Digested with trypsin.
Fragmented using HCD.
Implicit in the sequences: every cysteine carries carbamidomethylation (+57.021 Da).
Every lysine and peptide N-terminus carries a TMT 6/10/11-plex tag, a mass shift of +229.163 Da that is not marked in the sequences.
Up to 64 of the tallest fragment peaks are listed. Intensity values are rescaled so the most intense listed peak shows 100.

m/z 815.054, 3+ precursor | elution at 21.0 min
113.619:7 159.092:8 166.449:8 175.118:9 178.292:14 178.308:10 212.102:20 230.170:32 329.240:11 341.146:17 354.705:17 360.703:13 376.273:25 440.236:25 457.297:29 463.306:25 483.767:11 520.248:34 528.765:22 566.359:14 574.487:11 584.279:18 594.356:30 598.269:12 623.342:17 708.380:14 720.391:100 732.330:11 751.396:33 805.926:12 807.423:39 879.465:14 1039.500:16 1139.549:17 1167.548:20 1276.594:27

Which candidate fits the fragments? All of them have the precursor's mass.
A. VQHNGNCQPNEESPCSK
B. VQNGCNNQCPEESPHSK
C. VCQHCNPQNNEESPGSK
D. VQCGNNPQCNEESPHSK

A, peptide VQHNGNCQPNEESPCSK. Matching b and y ions: 17 for A, 4 for B, 3 for C and 4 for D.

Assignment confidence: 0.99
Annotated peaks: {"212.102": "int(PN)", "230.170": "tag ion", "329.240": "b1", "341.146": "int(PNE)", "354.705": "b4^2+", "360.703": "y4^2+", "376.273": "y1", "440.236": "b6^2+", "457.297": "b2", "463.306": "y2", "520.248": "b7^2+", "566.359": "a3", "584.279": "b8^2+", "594.356": "b3", "623.342": "y3", "720.391": "y4", "807.423": "y5", "879.465": "b6", "1039.500": "b7", "1167.548": "b8", "1276.594": "y9"}